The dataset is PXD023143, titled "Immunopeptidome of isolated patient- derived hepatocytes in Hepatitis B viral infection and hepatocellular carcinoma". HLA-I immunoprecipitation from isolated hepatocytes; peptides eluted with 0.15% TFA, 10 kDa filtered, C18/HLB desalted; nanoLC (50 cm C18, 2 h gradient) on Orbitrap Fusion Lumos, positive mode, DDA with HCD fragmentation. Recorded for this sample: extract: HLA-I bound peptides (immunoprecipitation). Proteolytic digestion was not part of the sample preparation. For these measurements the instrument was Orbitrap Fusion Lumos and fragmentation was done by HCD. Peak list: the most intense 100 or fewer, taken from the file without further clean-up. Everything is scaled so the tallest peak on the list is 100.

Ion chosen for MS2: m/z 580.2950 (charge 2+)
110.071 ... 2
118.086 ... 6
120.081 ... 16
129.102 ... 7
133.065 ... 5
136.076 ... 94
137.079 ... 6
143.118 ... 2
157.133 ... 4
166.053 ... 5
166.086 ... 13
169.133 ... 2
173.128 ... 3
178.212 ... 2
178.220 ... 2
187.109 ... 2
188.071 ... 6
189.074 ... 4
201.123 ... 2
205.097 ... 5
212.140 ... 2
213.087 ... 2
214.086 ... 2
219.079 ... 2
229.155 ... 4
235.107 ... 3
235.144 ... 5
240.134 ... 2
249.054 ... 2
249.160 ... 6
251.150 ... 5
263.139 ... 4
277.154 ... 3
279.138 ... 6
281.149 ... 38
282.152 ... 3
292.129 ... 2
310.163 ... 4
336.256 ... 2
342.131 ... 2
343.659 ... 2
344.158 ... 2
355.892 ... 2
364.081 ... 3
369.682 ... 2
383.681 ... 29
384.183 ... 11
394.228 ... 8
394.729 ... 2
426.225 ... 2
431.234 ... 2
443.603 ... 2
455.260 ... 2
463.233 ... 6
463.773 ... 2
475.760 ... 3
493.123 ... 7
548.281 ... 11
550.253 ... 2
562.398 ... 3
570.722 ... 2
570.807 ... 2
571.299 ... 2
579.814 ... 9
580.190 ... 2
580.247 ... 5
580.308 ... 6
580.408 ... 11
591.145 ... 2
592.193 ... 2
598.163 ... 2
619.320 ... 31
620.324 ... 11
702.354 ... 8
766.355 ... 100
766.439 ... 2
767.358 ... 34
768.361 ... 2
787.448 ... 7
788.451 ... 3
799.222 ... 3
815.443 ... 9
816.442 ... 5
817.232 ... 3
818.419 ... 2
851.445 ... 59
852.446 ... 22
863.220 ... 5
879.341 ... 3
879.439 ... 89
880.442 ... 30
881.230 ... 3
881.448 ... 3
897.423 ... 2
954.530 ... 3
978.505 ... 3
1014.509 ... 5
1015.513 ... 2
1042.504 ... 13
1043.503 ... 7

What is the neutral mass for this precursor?
1158.575 Da [(m/z − 1.00728) × 2].

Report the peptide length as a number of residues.
9 residues long.

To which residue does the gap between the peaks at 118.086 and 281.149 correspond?
A difference of 163.063 is observed; it matches tyrosine (Y), residue mass 163.063.

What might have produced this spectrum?
RLYDAM(ox)IYV
P(correct): 99%

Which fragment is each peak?
y1 at 118.086, y2 at 281.149, b4 at 548.281, b5 at 619.320, b5^2 at 310.163, b6 at 766.355, b6^2 at 383.681, b7 at 879.439, b8 at 1042.504, y2-H2O at 263.139, b6-CH4SO at 702.354, b7-CH4SO at 815.443, b8-CH4SO at 978.505, a7 at 851.445, a8 at 1014.509, internal AM(ox) at 219.079, internal LY-CO at 249.160, internal LY at 277.154, immonium Y at 136.076, immonium Y M+1 at 137.079, y2 M+1 at 282.152, b6^2 M+1 at 384.183, b5 M+1 at 620.324, b6 M+1 at 767.358, b6 M+2 at 768.361, b7-CH4SO M+1 at 816.442, a7 M+1 at 852.446, b7 M+1 at 880.442, b7 M+2 at 881.448, a8 M+1 at 1015.513, b8 M+1 at 1043.503

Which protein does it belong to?
Vacuolar protein sorting-associated protein 8 homolog (VPS8, Q8N3P4), residues 677 to 685.

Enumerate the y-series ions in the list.
y1 and y2.

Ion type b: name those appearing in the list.
b4, b5, b6, b7 and b8.